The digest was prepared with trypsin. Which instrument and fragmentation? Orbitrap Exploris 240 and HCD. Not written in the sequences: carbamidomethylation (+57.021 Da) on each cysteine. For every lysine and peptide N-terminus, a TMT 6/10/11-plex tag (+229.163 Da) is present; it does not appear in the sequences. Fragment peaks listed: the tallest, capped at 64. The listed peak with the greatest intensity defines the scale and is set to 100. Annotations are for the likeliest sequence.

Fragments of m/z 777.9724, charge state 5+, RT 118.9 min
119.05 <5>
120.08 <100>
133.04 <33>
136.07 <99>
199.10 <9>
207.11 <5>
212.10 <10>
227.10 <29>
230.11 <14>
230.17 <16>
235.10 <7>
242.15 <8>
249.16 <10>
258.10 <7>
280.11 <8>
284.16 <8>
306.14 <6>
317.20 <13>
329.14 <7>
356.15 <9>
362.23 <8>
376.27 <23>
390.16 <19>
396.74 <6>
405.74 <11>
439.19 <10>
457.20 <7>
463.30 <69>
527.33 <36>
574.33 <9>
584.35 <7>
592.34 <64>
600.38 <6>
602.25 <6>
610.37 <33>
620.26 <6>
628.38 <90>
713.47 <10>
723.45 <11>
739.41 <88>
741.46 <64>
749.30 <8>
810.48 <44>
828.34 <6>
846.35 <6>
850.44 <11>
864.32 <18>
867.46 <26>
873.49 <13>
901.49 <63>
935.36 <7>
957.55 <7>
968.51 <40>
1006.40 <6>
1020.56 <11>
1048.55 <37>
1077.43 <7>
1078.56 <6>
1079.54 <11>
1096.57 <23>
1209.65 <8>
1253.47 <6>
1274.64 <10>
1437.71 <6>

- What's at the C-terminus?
  Lysine [K].

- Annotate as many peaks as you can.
    376.27 y1
  463.30 y2
  592.34 y3
  739.41 y4
  867.46 y5
  968.51 y6
  1096.57 y7
  1209.65 y8
  317.20 b1
  527.33 b3
  628.38 b4
  741.46 b5
  901.49 b6
  1048.55 b7
  1274.64 b9
  1437.71 b10
  574.33 y3-H2O
  850.44 y5-NH3
  1078.56 y7-H2O
  1079.54 y7-NH3
  610.37 b4-H2O
  723.45 b5-H2O
  600.38 a4
  713.47 a5
  873.49 a6
  1020.56 a7
  199.10 int PE-CO
  207.11 int AY-CO
  212.10 int QT-H2O
  227.10 int PE
  230.11 int QT
  235.10 int AY
  242.15 int IQ
  258.10 int DAA
  306.14 int AAY
  329.14 int DAAA
  356.15 int PGSN
  390.16 int PEY
  457.20 int PGSNT
  620.26 int PGSNTY
  120.08 imm. F
  133.04 imm. C(cam)
  136.07 imm. Y
  230.17 tag ion

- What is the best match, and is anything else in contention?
  SPLTICFPEYPGSNTYEDAAAYIQTQFESK
Chance of being right: 99%
Next best: nothing close

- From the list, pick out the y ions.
  y1, y2, y3, y4, y5, y6, y7 and y8.